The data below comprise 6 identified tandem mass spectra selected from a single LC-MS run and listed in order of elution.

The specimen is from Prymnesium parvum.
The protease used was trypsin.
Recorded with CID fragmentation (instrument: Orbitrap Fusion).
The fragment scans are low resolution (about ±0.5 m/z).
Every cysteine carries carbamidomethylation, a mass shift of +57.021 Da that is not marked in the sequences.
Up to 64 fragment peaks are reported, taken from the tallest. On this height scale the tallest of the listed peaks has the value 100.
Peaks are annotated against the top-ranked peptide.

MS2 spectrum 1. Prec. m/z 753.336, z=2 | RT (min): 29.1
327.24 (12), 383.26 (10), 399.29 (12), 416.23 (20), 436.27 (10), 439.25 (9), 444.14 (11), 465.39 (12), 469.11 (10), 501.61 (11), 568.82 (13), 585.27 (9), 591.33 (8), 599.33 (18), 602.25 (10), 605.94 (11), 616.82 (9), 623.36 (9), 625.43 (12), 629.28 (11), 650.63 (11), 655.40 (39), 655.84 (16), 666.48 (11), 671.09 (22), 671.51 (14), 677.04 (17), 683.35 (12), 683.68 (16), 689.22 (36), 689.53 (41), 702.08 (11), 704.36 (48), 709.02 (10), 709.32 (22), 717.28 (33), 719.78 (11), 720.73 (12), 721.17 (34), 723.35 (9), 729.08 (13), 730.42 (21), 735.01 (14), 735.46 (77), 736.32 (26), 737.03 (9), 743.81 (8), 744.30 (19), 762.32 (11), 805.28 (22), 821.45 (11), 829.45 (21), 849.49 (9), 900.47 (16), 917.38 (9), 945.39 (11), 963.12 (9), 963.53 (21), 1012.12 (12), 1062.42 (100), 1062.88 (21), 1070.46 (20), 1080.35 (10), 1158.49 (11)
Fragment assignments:
y7: 805.28
y9 +SA: 963.53
y10 +V: 1062.42
b5: 444.14
b9: 829.45
b10 +A: 900.47
b4-H2O: 327.24
b8-H2O: 683.35
a5: 416.23
p-H2O++: 744.30
Proposed sequence: SGAEVVSAQADDDNK (confidence 90%)
Precursor neutral mass: 1504.657 Da

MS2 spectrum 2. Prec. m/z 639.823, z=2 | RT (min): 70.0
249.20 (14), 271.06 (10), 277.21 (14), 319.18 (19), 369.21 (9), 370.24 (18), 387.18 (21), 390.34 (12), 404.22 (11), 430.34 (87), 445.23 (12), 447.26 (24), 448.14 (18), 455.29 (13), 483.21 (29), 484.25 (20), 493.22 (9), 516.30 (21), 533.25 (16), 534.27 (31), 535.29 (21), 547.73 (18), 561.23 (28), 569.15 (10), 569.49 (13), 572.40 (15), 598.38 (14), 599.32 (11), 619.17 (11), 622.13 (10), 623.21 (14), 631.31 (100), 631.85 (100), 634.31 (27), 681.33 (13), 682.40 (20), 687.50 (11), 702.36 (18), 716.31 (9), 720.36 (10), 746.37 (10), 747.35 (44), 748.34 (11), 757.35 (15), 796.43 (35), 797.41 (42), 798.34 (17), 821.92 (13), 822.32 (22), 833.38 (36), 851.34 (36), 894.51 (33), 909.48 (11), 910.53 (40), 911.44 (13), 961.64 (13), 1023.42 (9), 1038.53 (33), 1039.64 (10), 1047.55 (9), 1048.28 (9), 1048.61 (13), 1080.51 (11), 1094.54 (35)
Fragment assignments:
y3 +SGR: 319.18
y4 +A: 390.34
y5 +G: 447.26
y6 +S: 534.27
y7 +F: 681.33
y8 +D: 796.43
y9 +L: 909.48
b5: 370.24
b6 +L: 483.21
b7 +D: 598.38
b12: 1047.55
y6-H2O: 516.30
a6 or y9++: 455.29
p-H2O++: 631.31
Proposed sequence: AAVGALDFSGASGR (confidence 99%)
Precursor neutral mass: 1277.631 Da

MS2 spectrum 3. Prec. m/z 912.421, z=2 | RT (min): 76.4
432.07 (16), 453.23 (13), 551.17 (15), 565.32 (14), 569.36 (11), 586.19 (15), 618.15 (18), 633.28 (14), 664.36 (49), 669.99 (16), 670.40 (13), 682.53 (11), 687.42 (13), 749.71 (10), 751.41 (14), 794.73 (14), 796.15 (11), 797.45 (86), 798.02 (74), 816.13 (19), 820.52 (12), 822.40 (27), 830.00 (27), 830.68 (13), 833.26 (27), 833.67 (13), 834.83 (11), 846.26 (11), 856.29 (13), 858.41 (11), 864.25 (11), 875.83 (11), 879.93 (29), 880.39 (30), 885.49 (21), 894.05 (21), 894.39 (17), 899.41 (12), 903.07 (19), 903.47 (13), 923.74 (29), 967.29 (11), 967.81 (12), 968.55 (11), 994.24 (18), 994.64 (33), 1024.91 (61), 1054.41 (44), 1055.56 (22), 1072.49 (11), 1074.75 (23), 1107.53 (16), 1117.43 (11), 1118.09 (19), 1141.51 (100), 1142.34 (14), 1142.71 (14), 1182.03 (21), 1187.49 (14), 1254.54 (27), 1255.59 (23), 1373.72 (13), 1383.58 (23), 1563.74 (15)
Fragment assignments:
y5: 565.32
y6 +V: 664.36
y8 +TG: 822.40
y10 +AT: 994.64
y11 +L: 1107.53
b6-H2O: 586.19
p-H2O++: 903.47
Proposed sequence: EGEGCALLATTGVTDSSR (confidence 90%)
Precursor neutral mass: 1822.827 Da

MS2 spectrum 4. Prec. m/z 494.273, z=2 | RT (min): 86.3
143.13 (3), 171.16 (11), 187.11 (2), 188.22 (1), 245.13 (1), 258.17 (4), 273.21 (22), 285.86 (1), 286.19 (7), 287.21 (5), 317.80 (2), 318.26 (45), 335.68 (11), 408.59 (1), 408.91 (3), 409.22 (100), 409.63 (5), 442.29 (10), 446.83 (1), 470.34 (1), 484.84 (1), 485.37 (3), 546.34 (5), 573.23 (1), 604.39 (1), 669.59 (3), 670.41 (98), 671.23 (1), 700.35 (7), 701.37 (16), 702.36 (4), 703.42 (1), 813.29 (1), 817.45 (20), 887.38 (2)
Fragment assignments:
y4: 442.29
y6 +PM: 670.41
y6++: 335.68
y7 +F: 817.45
y7++: 409.22
b2 +AV: 171.16
b3 +F: 318.26
b5 +PM: 546.34
b7 +PG: 700.35
a2: 143.13
p-H2O++: 485.37
y6 isotope: 671.23
Proposed sequence: AVFPMPGLR (confidence 99%)
Precursor neutral mass: 986.531 Da

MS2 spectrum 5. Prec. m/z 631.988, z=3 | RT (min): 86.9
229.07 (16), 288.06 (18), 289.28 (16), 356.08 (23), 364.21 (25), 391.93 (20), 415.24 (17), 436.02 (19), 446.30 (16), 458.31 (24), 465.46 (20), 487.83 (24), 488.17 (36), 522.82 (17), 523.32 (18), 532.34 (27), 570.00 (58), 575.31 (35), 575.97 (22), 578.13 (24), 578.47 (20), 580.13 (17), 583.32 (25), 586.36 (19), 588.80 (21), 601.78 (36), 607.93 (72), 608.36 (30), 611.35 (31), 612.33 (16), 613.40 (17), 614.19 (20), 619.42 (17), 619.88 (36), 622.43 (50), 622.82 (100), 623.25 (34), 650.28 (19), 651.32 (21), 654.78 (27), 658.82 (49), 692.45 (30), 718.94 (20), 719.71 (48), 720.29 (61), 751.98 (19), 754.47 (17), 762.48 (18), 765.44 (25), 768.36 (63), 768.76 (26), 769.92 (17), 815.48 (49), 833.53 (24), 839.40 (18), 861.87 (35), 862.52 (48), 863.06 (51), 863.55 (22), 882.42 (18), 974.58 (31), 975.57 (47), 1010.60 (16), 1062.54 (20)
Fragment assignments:
y7: 768.36
y11++: 601.78
y12++ +N: 658.82
y13++ +W: 751.98
y14++ +Y: 833.53
b4: 578.13
b5 +N: 692.45
b12++: 720.29
a3: 364.21
Proposed sequence: LDYWNPSHIPTNIPAR (confidence 99%)
Precursor neutral mass: 1892.942 Da

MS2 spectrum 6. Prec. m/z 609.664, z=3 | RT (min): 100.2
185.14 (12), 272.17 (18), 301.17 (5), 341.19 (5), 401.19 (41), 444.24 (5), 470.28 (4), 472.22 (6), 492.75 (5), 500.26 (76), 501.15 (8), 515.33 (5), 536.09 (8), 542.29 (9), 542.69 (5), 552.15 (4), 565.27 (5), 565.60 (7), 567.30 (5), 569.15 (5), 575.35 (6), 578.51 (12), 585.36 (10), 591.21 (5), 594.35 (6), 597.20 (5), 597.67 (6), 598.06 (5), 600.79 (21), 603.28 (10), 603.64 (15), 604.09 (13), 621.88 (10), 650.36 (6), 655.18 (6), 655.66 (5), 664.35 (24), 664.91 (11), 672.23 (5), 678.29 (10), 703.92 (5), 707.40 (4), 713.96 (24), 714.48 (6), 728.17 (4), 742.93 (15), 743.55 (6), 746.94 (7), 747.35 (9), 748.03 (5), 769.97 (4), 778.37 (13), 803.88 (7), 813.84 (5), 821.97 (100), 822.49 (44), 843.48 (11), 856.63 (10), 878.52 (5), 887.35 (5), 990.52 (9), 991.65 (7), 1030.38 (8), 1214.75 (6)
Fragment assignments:
y3 +EPR: 401.19
y4 +V: 500.26
y7 +DDL: 843.48
y10++ +ALK: 578.51
y11++ +S: 621.88
y12++ +L: 678.29
y13++ +E: 742.93
y15++ +SA: 821.97
y16++ +L: 878.52
b2 +AL: 185.14
b5 +SAE: 472.22
b6 +L: 585.36
b7 +S: 672.23
b9 +AL: 856.63
b10++ +K: 492.75
b12 +DD: 1214.75
b13++ +L: 664.35
b14++ +V: 713.96
b6-H2O: 567.30
a5: 444.24
y2 or b3: 272.17
y14++ or b15++: 778.37
p-H2O+++: 603.64
y4 isotope: 501.15
Proposed sequence: ALSAELSALKDDLVEPR (confidence 99%)
Precursor neutral mass: 1825.970 Da